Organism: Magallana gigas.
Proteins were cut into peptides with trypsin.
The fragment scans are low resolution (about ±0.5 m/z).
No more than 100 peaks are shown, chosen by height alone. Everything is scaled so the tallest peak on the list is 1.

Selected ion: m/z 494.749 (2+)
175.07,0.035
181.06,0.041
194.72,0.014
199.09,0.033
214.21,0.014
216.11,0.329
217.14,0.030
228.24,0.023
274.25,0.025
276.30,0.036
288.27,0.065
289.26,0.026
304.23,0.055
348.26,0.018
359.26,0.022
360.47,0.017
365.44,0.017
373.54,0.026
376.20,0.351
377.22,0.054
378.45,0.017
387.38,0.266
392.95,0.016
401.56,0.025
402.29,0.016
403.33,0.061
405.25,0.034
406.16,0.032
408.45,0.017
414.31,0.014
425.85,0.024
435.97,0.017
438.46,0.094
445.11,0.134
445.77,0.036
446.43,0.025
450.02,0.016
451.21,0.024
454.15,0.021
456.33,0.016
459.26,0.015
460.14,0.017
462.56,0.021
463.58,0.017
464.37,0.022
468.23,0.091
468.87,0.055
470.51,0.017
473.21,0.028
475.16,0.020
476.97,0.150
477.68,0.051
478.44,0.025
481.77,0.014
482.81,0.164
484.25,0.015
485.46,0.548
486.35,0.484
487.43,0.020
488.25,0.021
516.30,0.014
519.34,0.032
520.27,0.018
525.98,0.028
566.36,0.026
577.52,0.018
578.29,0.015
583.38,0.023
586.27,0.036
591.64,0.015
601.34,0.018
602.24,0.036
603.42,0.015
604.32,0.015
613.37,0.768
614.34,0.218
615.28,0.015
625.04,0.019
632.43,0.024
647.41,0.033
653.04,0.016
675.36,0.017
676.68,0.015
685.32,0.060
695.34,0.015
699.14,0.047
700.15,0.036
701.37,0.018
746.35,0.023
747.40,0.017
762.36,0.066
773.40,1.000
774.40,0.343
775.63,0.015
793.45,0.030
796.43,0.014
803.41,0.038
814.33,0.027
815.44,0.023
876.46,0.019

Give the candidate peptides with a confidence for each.
SQC[+57.0215]PIVER, probability 0.99

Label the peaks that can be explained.
y(1): 175.07
y(2): 304.23
y(3): 403.33
y(5): 613.37
y(6): 773.40
y(6)^2: 387.38
b(2): 216.11
b(3): 376.20
b(4): 473.21
b(5): 586.27
b(6): 685.32
b(7): 814.33
b(2)-NH3: 199.09
a(4): 445.11
p-H2O^2: 485.46
b(3)+i: 377.22
y(5)+i: 614.34
y(6)+i: 774.40

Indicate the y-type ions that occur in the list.
y1, y2, y3, y5 and y6.

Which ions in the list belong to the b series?
b2, b3, b4, b5, b6 and b7.

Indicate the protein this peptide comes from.
Small ribosomal subunit protein uS7 domain-containing protein (A0A8W8KT73), residues 106 to 113 (shared; other genes: 6).